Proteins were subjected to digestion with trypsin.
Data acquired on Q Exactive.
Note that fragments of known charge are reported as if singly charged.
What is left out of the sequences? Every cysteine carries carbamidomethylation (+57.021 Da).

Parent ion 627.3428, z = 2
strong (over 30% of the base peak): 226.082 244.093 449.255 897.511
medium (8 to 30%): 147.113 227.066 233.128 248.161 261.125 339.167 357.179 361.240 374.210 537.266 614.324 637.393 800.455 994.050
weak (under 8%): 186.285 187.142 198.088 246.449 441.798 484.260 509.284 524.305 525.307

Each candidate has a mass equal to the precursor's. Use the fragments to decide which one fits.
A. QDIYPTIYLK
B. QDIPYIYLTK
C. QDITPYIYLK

QDIPYIYLTK, labeled B.

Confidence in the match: 0.99
Labelled peaks: 147.11 y1 | 226.08 b2-18 | 227.07 b2-17 | 233.13 int. PY-28 | 244.09 b2 | 248.16 y2 | 261.13 int. PY | 339.17 b3-18 | 357.18 b3 | 361.24 y3 | 374.21 int. IPY | 449.26 y7(2+) | 524.31 y4 | 637.39 y5 | 800.46 y6 | 897.51 y7